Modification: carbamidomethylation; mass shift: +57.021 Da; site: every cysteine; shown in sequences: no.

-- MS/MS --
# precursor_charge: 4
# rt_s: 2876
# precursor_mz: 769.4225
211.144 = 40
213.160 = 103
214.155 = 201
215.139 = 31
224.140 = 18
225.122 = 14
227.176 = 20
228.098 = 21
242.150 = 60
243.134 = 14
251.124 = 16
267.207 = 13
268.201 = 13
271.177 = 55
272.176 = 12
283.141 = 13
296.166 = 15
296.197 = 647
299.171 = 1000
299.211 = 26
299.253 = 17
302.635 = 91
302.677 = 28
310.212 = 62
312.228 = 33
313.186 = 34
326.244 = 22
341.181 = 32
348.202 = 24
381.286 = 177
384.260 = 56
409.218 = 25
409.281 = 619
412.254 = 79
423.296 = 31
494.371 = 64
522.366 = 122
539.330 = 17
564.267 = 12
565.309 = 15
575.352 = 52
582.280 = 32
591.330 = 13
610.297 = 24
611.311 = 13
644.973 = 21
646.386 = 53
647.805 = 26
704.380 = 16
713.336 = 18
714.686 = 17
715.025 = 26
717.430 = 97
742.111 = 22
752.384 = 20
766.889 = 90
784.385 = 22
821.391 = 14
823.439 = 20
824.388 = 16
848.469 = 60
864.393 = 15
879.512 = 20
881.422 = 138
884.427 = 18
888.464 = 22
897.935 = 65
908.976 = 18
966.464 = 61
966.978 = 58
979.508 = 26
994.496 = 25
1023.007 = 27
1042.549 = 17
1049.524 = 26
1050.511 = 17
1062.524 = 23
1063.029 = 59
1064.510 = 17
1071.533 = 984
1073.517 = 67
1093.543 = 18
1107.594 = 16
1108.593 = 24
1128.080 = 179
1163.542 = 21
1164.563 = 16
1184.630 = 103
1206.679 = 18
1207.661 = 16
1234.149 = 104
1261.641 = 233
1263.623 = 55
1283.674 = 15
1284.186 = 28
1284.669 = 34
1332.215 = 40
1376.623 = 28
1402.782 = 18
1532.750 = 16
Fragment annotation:
575.352	y5
646.386	y6
717.430	y7
848.469	y8
979.508	y9
1093.543	y10
1164.563	y11
1261.641	y12
1532.750	y14
766.889	y14 2+
824.388	y15 2+
897.935	y16 2+
966.464	y17 2+
1023.007	y18 2+
1071.533	y19 2+
714.686	y19 3+
1128.080	y20 2+
752.384	y20 3+
1184.630	y21 2+
1234.149	y22 2+
1283.674	y23 2+
1332.215	y24 2+
888.464	y24 3+
299.171	b3
412.254	b4
384.260	y3-NH3
1062.524	y19-H2O 2+
1063.029	y19-NH3 2+
271.177	a3
211.144	internal-IP
213.160	internal-VL
214.155	internal-QI-CO
227.176	internal-LI
242.150	internal-QI
283.141	internal-PAN
296.197	internal-PVV
310.212	internal-IPV
312.228	internal-VVL
313.186	internal-AQI
326.244	internal-VLI
348.202	internal-PIH
409.281	internal-IPVV
423.296	internal-VLIP
522.366	internal-PVVLI
610.297	internal-PIHFD
715.025	y19 3+ isotope
1284.186	y23 2+ isotope
Rank 1: VAQIPVVLIPIHFDRDPANMMAASSILR
ID confidence: secure
Mass error: +1.3 ppm
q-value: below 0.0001
Species: Echinococcus multilocularis
Observed mass: 3073.661 Da
Residues the ladder does not order: V1-Q3, R15-D16, S24-R28

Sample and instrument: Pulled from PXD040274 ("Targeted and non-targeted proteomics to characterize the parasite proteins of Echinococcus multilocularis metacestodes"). The sample was sourced from Echinococcus multilocularis. Sample conditions: material: metacestode vesicle tissue; method: nanoLC C18, Q Exactive, data-dependent label-free. Digestion protease: trypsin. Frag. method: HCD.